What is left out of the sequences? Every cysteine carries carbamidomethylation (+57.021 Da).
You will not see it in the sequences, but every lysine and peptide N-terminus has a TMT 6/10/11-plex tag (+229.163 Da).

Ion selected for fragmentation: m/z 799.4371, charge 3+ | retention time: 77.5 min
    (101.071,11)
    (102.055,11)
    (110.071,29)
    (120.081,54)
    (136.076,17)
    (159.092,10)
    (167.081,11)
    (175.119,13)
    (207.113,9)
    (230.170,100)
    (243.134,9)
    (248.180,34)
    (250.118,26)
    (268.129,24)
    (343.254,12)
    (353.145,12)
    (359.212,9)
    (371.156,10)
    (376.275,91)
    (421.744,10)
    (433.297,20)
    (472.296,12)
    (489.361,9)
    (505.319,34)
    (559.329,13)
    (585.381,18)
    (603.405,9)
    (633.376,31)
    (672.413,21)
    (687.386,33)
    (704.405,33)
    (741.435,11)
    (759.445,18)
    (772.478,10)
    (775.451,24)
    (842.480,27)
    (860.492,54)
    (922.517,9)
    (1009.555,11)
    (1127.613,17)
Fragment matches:
y1 +K	376.275
y2 +E	505.319
y3 +Q	633.376
y5 +AA	775.451
y6 +F	922.517
y7 +S	1009.555
b1 +E	359.212
b2 +L	472.296
b3 +L	585.381
b4 +S	672.413
b5 +S	759.445
b6 +T	860.492
y4-NH3	687.386
b5-H2O	741.435
b6-H2O	842.480
b9-H2O	1127.613
internal IE	243.134
imm(Q)	101.071
imm(E)	102.055
imm(F)	120.081
whole tag	230.170
Call: ELLSSTPSTIESFAAQEK, high
Modified residues: only the fixed ones | Molecular formula: C100[13C]8H176N22[15N]2O36 | Theoretical neutral mass: 2395.2888 Da | From protein: LUC7-like 3 pre-mRNA splicing factor (LUC7L3, I3J191) | Position in protein: 170-187 | Organism: Oreochromis niloticus | Observed mass: 2395.289 Da

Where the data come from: Taxonomy: Oreochromis niloticus niloticus. The peptides result from digestion with trypsin. The fragmentation method was HCD, and the measurements were made on Q Exactive.